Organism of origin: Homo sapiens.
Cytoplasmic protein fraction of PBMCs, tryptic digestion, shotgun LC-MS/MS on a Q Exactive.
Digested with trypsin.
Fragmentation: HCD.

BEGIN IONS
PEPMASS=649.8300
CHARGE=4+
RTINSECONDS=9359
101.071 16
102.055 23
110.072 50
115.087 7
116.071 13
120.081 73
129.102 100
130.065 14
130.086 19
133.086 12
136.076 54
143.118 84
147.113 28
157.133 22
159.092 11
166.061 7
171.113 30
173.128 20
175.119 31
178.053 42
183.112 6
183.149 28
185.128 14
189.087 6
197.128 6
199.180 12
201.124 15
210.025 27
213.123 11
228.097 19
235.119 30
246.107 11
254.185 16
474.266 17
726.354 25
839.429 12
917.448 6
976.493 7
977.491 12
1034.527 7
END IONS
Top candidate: AVSTGLPHMIQELQN(deam)HIHDEGLR
Probability correct: 0.40
Close rivals: AVSTGLPHMIQELQ(deam)NHIHDEGLR (0.25); AVSTGLPHMIQ(deam)ELQNHIHDEGLR (0.20)
The site of the modification is ambiguous.
Protein's organism: Homo sapiens
Measured neutral mass: 2595.291 Da
Peak annotations, assuming the first:
143.118  a2
110.072  Imm-H
175.119  y1
171.113  b2
726.354  y6
102.055  Imm-E
228.097  int STG-H2O
474.266  y4
101.071  Imm-Q
839.429  y7
246.107  int STG
976.493  y8
917.448  y15^2